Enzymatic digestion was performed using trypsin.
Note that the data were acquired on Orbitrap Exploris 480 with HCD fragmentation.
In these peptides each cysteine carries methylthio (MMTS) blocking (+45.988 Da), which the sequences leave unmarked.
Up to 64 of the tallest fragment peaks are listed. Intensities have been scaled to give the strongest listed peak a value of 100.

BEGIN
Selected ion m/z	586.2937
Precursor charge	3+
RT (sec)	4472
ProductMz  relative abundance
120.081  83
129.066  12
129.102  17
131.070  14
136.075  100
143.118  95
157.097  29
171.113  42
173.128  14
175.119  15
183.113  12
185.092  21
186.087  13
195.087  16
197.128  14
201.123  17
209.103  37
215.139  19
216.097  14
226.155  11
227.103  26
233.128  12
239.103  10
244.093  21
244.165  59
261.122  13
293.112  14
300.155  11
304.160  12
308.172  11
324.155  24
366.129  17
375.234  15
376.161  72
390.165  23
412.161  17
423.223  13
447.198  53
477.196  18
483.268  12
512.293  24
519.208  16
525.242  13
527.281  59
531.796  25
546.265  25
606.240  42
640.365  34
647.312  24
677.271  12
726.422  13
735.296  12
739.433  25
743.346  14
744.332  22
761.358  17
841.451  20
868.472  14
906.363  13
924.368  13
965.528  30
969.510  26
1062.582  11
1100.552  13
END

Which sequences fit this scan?
  YSDLSEPPEVIGPEPK (99%)

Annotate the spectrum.
136.075 -> imm. Y, 527.281 -> y(5), 244.165 -> y(2), 640.365 -> y(6), 965.528 -> y(9), 531.796 -> y(10)^2+, 739.433 -> y(7), 324.155 -> EPP internal, 129.102 -> y(1)-18, 366.129 -> b(3), 868.472 -> y(8), 423.223 -> PPEV internal, 677.271 -> b(6)-18, 483.268 -> y(9)^2+, 226.155 -> y(2)-18, 1062.582 -> y(10)

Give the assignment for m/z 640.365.
What appears at m/z 640.365 is y(6), namely the last 6 residues (IGPEPK), charge 1+.

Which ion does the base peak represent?
It is imm. Y at m/z 136.075: the immonium ion of tyrosine.